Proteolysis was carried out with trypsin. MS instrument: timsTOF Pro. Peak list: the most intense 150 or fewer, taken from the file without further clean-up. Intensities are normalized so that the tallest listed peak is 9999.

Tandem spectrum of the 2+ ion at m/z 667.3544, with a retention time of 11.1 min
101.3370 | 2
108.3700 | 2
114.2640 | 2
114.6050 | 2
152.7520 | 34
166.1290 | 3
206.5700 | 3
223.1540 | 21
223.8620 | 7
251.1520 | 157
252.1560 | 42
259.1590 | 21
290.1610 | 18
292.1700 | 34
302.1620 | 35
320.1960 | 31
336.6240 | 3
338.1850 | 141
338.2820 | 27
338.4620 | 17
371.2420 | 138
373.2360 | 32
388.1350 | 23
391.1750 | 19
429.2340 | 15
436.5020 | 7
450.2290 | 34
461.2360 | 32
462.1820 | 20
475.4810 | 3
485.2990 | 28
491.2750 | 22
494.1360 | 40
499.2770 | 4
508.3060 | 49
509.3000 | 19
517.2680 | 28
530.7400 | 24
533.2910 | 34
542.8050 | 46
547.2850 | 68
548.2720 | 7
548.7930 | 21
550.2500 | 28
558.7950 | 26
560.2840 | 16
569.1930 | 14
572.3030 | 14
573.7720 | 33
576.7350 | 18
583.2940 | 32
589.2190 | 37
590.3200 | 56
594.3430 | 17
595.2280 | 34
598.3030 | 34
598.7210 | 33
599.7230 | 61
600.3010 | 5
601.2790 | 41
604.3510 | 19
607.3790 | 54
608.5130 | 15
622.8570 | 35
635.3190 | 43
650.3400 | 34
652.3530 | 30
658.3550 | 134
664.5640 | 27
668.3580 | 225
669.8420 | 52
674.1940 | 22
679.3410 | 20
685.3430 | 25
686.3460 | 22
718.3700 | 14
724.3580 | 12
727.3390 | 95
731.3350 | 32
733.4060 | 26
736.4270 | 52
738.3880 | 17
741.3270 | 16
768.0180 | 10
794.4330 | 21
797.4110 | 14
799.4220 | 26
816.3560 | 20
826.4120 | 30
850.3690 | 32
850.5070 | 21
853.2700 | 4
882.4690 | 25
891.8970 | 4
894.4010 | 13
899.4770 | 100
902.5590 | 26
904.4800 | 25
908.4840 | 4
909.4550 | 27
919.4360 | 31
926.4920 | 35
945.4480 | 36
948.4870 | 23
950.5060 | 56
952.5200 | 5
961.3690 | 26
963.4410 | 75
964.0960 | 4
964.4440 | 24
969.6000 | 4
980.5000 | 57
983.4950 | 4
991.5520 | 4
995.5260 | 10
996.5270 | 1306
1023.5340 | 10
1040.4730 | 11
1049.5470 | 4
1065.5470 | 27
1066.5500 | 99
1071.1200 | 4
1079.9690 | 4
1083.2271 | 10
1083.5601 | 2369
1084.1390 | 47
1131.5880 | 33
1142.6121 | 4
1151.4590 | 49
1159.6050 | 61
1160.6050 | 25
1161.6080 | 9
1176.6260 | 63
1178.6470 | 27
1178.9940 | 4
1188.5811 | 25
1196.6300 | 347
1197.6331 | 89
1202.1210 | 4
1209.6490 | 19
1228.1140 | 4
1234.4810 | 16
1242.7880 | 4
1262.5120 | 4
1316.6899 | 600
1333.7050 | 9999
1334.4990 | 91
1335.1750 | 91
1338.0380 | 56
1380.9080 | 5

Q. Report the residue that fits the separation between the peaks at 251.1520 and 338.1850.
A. They sit 87.0330 apart, and that matches serine (S) (residue mass 87.0320).

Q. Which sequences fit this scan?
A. HLSPYEVHPVR - almost certain

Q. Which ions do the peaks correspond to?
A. 223.1540 a(2), 251.1520 b(2), 252.1560 b(2) 13C, 338.1850 b(3), 371.2420 y(3), 491.2750 y(4)-NH3, 508.3060 y(4), 590.3200 y(10)-NH3(2+), 598.3030 b(5), 607.3790 y(5), 658.3550 p-H2O(2+), 727.3390 b(6), 736.4270 y(6), 826.4120 b(7), 899.4770 y(7), 945.4480 b(8)-H2O, 996.5270 y(8), 1065.5470 y(9)-H2O, 1066.5500 y(9)-NH3, 1083.5601 y(9), 1159.6050 b(10), 1160.6050 b(10) 13C, 1161.6080 b(10) 13C2, 1178.6470 y(10)-H2O, 1196.6300 y(10), 1197.6331 y(10) 13C, 1333.7050 p

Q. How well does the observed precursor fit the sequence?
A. Using the theoretical m/z of 667.3542, one obtains an error of +0.3 ppm.

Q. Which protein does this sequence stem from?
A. Cytochrome b-c1 complex subunit 8 (L915_10243, W2GR74), residues 66 to 76 (other genes whose proteins hold it: 1).

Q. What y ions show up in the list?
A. y3, y4, y5, y6, y7, y8, y9 and y10.